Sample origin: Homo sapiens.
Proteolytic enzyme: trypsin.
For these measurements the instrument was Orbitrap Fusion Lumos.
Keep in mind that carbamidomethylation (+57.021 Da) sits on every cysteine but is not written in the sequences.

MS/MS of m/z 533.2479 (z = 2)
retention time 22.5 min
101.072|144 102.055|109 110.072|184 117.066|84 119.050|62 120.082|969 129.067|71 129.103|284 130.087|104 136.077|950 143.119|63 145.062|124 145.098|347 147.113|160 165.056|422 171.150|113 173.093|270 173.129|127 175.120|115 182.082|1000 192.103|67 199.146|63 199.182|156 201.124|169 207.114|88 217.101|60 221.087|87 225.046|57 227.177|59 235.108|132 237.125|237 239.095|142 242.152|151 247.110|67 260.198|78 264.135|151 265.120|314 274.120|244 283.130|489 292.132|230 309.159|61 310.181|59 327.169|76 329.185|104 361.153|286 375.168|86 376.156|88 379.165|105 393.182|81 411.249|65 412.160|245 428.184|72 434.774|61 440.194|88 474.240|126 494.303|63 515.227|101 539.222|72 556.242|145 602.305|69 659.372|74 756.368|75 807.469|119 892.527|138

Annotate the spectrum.
101.072 imm. Q, 117.066 a2, 120.082 imm. F, 136.077 imm. Y, 145.062 b2, 173.129 int. SI-CO, 182.082 y1, 201.124 int. SI, 207.114 int. SF-CO, 217.101 int. SF-H2O, 235.108 int. SF, 242.152 int. IQ, 264.135 a3, 265.120 y2-H2O, 274.120 b3-H2O, 283.130 y2, 292.132 b3, 329.185 int. SIQ, 361.153 b4-H2O, 375.168 int. QYT-H2O, 379.165 b4, 393.182 int. QYT, 428.184 y3-H2O, 474.240 b5-H2O, 556.242 y4-H2O, 602.305 b6-H2O, 756.368 y6-H2O

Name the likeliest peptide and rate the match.
  GSFSIQYTY 99%

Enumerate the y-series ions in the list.
y1 and y2.

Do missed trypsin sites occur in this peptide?
Missed sites: 0.